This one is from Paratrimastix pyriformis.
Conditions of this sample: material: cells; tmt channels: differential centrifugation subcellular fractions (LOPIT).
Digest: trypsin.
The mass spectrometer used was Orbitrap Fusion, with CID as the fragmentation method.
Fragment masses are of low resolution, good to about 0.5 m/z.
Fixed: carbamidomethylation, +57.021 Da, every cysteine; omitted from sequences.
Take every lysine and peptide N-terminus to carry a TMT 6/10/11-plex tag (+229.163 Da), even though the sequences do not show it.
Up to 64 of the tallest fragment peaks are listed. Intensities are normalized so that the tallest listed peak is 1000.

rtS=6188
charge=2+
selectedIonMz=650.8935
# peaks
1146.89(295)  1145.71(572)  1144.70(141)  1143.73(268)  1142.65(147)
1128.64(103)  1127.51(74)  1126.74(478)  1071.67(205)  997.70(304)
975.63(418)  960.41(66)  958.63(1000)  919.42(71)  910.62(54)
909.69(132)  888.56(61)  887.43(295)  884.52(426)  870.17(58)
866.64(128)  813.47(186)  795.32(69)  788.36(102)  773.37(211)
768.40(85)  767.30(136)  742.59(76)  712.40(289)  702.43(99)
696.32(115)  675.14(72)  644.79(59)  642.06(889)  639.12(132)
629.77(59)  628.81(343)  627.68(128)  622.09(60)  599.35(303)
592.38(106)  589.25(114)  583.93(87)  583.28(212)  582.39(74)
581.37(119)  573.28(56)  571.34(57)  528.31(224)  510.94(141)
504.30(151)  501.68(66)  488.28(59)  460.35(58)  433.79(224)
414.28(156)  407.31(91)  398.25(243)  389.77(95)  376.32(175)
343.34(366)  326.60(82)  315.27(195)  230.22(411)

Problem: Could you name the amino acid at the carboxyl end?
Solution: It is arginine (R).

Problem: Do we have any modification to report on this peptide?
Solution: No reportable modification.

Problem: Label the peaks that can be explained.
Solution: {"958.63": "y9", "642.06": "p-H2O(2+)", "1126.74": "b9", "884.52": "b7", "343.34": "b1", "997.70": "b8", "599.35": "b4", "887.43": "y8", "712.40": "b5", "528.31": "b3", "773.37": "y7", "315.27": "a1", "813.47": "b6", "414.28": "b2", "581.37": "b4-H2O", "589.25": "y5", "702.43": "y6", "888.56": "y8 iso1", "488.28": "y4"}

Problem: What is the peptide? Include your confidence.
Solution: IANALTAIER
Conf.: near certain, 99%

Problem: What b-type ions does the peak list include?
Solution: b1, b2, b3, b4, b5, b6, b7, b8 and b9.

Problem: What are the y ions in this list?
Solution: y4, y5, y6, y7, y8 and y9.